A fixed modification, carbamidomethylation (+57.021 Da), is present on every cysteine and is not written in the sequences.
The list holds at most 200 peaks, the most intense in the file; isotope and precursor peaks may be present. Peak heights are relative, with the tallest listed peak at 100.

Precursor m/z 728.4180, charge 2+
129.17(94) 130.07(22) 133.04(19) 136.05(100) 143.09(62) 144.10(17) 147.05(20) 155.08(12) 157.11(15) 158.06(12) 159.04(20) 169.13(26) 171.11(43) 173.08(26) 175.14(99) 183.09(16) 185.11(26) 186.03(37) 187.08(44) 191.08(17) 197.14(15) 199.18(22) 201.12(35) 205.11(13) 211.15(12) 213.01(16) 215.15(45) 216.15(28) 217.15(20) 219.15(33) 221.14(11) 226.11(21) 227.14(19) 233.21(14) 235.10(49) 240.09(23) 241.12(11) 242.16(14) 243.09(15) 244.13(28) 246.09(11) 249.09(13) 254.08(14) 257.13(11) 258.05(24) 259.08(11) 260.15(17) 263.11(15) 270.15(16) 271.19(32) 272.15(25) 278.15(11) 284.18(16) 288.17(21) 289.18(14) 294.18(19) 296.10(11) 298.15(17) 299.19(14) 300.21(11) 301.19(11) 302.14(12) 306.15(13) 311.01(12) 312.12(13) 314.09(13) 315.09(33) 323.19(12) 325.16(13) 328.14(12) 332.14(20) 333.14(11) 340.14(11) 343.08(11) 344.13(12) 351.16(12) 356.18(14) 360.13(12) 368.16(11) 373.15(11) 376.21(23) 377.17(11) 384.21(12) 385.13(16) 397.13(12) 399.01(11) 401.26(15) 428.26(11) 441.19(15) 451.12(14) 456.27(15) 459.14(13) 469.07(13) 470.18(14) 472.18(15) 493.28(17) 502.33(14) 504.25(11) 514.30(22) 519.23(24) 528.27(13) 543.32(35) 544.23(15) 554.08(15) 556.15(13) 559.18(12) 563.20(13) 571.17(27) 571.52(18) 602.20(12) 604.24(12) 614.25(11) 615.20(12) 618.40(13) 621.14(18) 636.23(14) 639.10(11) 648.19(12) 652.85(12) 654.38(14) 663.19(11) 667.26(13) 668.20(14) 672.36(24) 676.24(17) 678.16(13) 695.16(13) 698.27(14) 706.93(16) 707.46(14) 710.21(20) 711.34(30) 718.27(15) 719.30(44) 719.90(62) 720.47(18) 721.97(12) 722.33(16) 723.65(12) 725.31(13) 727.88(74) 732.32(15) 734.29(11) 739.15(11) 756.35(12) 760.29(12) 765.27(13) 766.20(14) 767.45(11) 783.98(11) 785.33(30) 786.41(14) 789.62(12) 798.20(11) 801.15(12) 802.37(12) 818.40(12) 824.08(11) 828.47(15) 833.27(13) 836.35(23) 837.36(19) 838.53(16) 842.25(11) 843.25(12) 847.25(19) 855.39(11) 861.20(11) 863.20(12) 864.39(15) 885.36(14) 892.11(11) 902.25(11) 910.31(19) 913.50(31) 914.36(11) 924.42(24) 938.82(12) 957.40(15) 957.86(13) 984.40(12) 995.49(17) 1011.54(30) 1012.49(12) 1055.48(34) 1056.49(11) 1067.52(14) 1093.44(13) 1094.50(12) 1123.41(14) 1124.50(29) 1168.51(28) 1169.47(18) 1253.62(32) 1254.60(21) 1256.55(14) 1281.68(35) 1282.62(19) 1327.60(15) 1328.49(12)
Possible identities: {"GQELSRLEAAILR": "99%"}
Molecular formula: C62H110N20O20
Share of listed intensity explained: 15%
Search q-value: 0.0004
Neutral mass: 1454.821 Da
Order taken from the database: G1-Q2, S5-L7
What each peak is: 157.11 y1-H2O, 175.14 y1, 186.03 b2, 270.15 y2-H2O, 288.17 y2, 315.09 b3, 401.26 y3, 428.26 b4, 543.32 y5, 544.23 y5 13C, 672.36 y6, 719.30 precursor-H2O++, 913.50 b8, 914.36 b8 13C, 984.40 b9, 1055.48 b10, 1056.49 b10 13C, 1168.51 b11, 1169.47 b11 13C, 1281.68 b12, 1282.62 b12 13C

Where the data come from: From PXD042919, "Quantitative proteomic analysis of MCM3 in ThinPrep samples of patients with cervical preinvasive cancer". The material is from Homo sapiens. Pilot clinical proteomics study testing whether proteins measured in residual ThinPrep cervical cytology samples (notably MCM3 and EVPL) can discriminate women with no lesion (NILM), ASC-US and low-grade lesion or worse (≥LSIL). These runs are the label-free DDA shotgun analyses of individual patient ThinPrep samples, measured in monthly batches on two Orbitrap instruments; targeted PRM was used for quantification. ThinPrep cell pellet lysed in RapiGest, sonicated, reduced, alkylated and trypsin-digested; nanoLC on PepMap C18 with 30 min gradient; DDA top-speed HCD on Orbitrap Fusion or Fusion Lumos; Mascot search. Recorded for this sample: material: cervical cytology cells (ThinPrep liquid-based sample); method: Orbitrap Fusion Lumos, DDA. Proteolytic enzyme: trypsin. MS2 resolution: low (0.5 m/z tolerance).